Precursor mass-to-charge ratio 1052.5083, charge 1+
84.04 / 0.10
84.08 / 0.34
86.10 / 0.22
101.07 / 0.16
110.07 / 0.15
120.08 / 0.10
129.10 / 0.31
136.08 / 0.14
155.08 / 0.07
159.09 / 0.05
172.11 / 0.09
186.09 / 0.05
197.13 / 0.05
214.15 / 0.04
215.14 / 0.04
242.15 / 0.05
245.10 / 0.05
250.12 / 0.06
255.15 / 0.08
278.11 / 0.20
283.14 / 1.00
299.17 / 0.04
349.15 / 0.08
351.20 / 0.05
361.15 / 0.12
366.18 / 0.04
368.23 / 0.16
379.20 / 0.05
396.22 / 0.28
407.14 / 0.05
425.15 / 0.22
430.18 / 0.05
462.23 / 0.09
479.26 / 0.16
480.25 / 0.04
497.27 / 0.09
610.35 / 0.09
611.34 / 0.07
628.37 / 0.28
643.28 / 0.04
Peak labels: 84.04: immonium Q-NH3, 86.10: immonium L/I, 101.07: immonium Q, 136.08: immonium Y, 215.14: y2-H2O+, 250.12: a2+, 278.11: b2+, 283.14: int PGQ, 299.17: int GQL, 361.15: b3-CH4SO+, 396.22: int PGQL, 425.15: b3+, 430.18: int M[Oxidation]PGQ, 497.27: int PGQLT, 610.35: y6-H2O+, 611.34: y6-NH3+, 628.37: y6+, 643.28: b6-CH4SO+
Potential peptides:
  NYM[Oxidation]PGQLTI	strong, 90%
Chemical formula: C46H73N11O15S
Monoisotopic mass: 1051.5008 Da
Intensity explained: 60%
Protein's organism: Homo sapiens
Neutral mass: 1051.501 Da
Order taken from the database: N1-Y2, P4-I9

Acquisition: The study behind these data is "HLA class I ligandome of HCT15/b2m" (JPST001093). The sample under study is from Homo sapiens. The spectra come from peptides that were not subjected to protease digestion. MS/MS acquired on Q Exactive.